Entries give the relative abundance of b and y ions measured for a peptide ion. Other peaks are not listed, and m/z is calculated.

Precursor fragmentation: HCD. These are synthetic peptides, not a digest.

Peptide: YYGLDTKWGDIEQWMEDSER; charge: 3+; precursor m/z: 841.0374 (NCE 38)
175.119	90	y1
304.162	5	y2
327.134	30	b2
384.155	44	b3
391.194	86	y3
506.221	40	y4
635.263	57	y5
766.304	100	y6
952.383	70	y7
1080.442	23	y8
1199.537	11	b10
1209.484	18	y9
1494.617	22	y12
1680.696	6	y13

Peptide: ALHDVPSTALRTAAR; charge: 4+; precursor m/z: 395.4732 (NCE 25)
175.119	6	y1
185.128	5	b2
219.111	8	b4++
246.156	1	y2
253.493	1	y7+++
268.645	2	b5++
287.175	1	y8+++
287.675	1	y5++
317.171	8	b6++
317.193	1	y3
322.187	7	b3
344.217	19	y6++
348.537	31	y10+++
360.687	1	b7++
379.735	50	y7++
418.241	4	y4
430.259	75	y8++
437.214	60	b4
445.246	1	b13+++
465.588	4	y13+++
473.775	100	y9++
503.283	1	y14+++
522.301	43	y10++
536.283	56	b5
571.836	2	y11++
629.349	1	y12++
720.367	1	b7

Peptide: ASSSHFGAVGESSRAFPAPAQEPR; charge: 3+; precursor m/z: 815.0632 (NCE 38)
159.076	10	b2
175.119	25	y1
246.108	5	b3
272.172	90	y2
349.185	4	y6++
470.199	20	b5
600.310	4	y5
617.268	10	b6
674.289	4	b7
697.363	16	y6
707.365	18	y13++
745.326	10	b8
768.400	6	y7
800.397	25	y15++
849.932	14	y16++
865.453	41	y8
885.450	15	y17++
913.961	100	y18++
987.495	91	y19++
1012.521	11	y9
1056.025	13	y20++
1083.558	11	y10
1099.541	8	y21++

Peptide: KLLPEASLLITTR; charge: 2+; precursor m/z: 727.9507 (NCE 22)
175.119	3	y1
242.186	10	b2
276.167	1	y2
355.270	80	b3
377.214	5	y3
452.323	2	b4
490.298	4	y4
550.819	20	y10++
581.366	4	b5
603.382	3	y5
607.361	37	y11++
663.903	2	y12++
716.466	2	y6
739.435	1	b7
803.499	6	y7
874.536	5	y8
965.603	2	b9
1003.578	3	y9
1078.687	2	b10
1100.631	100	y10
1213.715	17	y11
1280.782	1	b12
1326.799	9	y12

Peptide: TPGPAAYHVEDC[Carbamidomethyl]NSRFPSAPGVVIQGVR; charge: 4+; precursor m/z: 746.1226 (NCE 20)
175.119	3	y1
199.108	15	b2
230.137	2	y4++
256.129	4	b3
274.187	2	y2
286.679	8	y5++
331.209	14	y3
336.214	10	y6++
385.748	2	y7++
398.193	11	b8++
447.727	9	b9++
459.267	25	y4
462.785	100	y9++
495.256	2	b6
498.303	5	y10++
512.248	8	b10++
569.762	6	b11++
572.352	39	y5
590.346	1	y12++
601.602	1	b16+++
633.953	1	b17+++
649.777	2	b12++
658.320	2	b7
662.964	2	b18+++
671.420	31	y6
686.643	23	b19+++
718.994	3	b20+++
729.704	2	y20+++
738.001	22	b21+++
770.488	4	y7
771.024	26	b22+++
775.390	2	y21+++
785.447	3	y15++
795.378	8	b8
804.046	16	b23+++
827.510	13	y8
841.741	3	b24+++
853.424	1	y23+++
877.103	2	y24+++
884.427	2	b25+++
901.899	4	b16++
903.434	1	b26+++
909.454	10	y25+++
922.483	7	y17++
924.562	18	y9
928.461	39	y26+++
936.457	2	b27+++
960.812	3	y27+++
979.997	9	y18++
993.942	4	b18++
1029.460	53	b19++
1044.518	12	y19++
1094.052	2	y20++
1106.497	13	b21++
1156.032	13	b22++
1205.566	5	b23++

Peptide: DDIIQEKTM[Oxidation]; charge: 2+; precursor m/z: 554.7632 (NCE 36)
166.053	20	y1
231.061	71	b2
267.101	41	y2
326.652	6	y5++
344.145	100	b3
383.194	12	y6++
395.196	58	y3
457.229	8	b4
497.250	3	y8++
524.238	64	y4
652.297	78	y5
765.381	58	y6
878.465	2	y7

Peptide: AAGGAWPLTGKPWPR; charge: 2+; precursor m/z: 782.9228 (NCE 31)
143.081	2	b2
175.119	5	y1
200.103	1	b3
257.124	9	b4
272.172	5	y2
328.162	20	b5
421.238	1	y7++
458.251	1	y3
477.780	1	y8++
514.241	19	b6
526.306	23	y9++
555.304	18	y4
619.346	15	y10++
654.864	2	y11++
683.399	5	y5
711.886	5	y13++
724.378	1	b8
740.420	9	y6
747.404	2	y14++
841.468	10	y7
954.552	6	y8
1051.605	100	y9
1237.684	11	y10
1293.674	1	b13
1308.721	2	y11
1422.764	1	y13

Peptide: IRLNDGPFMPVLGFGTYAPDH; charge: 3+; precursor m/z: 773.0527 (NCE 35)
156.077	52	y1
270.192	3	b2
271.104	15	y2
335.188	4	b6++
368.156	100	y3
383.277	1	b3
383.714	7	b7++
439.194	28	y4
457.248	3	b8++
497.319	2	b4
522.768	3	b9++
571.295	3	b10++
602.257	8	y5
612.346	41	b5
637.314	1	y12++
669.368	32	b6
703.305	5	y6
760.326	15	y7
766.421	2	b7
907.394	6	y8
913.489	47	b8
964.416	17	y9
1044.530	47	b9
1077.500	8	y10
1176.568	2	y11
1240.651	10	b11
1273.621	4	y12
1353.735	1	b12
1410.756	3	b13

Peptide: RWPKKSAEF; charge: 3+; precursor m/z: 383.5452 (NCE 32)
166.086	100	y1
172.097	2	b2++
284.671	1	b4++
295.129	1	y2
343.188	50	b2
348.719	10	b5++
392.235	9	b6++
427.753	20	b7++
440.240	6	b3
492.275	29	b8++
568.335	31	b4
581.293	5	y5
696.430	13	b5
709.388	3	y6
783.462	1	b6
806.441	1	y7

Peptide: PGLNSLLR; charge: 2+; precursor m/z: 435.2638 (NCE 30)
155.081	39	b2
175.119	12	y1
268.166	9	b3
288.203	4	y2
382.208	5	b4
401.287	5	y3
488.319	19	y4
582.325	1	b6
602.362	41	y5
715.446	30	y6
772.468	100	y7

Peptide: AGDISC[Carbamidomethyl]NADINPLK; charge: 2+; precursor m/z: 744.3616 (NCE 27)
129.066	3	b2
147.113	9	y1
244.093	73	b3
260.197	4	y2
357.177	17	b4
357.250	49	y3
444.209	13	b5
471.293	33	y4
522.761	5	y9++
566.277	8	y10++
584.377	15	y5
604.240	5	b6
622.819	8	y11++
680.332	2	y12++
699.404	21	y6
708.843	1	y13++
718.282	3	b7
770.441	19	y7
789.320	4	b8
884.484	29	y8
904.346	6	b9
1017.431	5	b10
1044.514	39	y9
1131.546	100	y10
1228.526	1	b12
1244.630	3	y11
1341.610	2	b13
1359.657	1	y12